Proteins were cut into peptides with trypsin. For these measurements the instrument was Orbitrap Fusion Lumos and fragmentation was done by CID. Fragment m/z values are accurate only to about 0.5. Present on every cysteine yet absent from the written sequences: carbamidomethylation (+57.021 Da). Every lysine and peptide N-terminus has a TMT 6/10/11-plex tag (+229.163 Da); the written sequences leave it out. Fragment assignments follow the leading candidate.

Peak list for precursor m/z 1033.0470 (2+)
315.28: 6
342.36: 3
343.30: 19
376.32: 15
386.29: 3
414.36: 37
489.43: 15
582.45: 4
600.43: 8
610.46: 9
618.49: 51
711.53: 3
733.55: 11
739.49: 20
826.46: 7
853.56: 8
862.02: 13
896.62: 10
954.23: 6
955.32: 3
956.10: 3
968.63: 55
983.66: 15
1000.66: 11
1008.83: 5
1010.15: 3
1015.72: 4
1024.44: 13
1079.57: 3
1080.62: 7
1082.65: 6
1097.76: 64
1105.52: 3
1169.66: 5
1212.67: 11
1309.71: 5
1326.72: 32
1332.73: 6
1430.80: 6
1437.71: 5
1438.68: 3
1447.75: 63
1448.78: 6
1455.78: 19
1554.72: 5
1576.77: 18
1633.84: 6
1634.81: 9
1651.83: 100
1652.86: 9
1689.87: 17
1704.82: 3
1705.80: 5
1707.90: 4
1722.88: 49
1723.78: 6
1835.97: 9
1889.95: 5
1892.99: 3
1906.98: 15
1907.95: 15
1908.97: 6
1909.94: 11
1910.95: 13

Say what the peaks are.
376.32: y1+ +K; 489.43: y2+ +L; 618.49: y3+ +E; 733.55: y4+ +D; 896.62: y5+ +Y; 983.66: y6+ +S; 1097.76: y7+ +N; 1212.67: y8+ +D; 1326.72: y9+ +N; 1455.78: y10+ +E; 1554.72: y11+ +V; 1651.83: y12+ +P; 826.46: y12++; 1722.88: y13+ +A; 862.02: y13++; 343.30: b1+ +I; 414.36: b2+ +A; 610.46: b4+ +PV; 739.49: b5+ +E; 853.56: b6+ +N; 968.63: b7+ +D; 1082.65: b8+ +N; 1169.66: b9+ +S; 1332.73: b10+ +Y; 1447.75: b11+ +D; 1576.77: b12+ +E; 1689.87: b13+ +L; 600.43: y3-H2O+; 1079.57: y7-H2O+; 1080.62: y7-NH3+; 1309.71: y9-NH3+; 1437.71: y10-H2O+; 1633.84: y12-H2O+; 1634.81: y12-NH3+; 1704.82: y13-H2O+; 1705.80: y13-NH3+; 1430.80: b11-NH3+; 315.28: a1+; 386.29: a2+; 582.45: a4+; 711.53: a5+; 1024.44: prec-H2O++; 1448.78: b11+ 13C; 1652.86: y12+ 13C; 1723.78: y13+ 13C

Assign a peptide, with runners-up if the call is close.
IAPVENDNSYDELK
Confidence: 99%
Runners-up: n/a

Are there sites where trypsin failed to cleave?
There are none.

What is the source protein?
Proteasome activator complex subunit 4 (PSME4, Q14997), residues 1606 to 1619.

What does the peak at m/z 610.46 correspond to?
That's b4+ at m/z 610.46, in other words the first 4 residues (IAPV), charge 1+.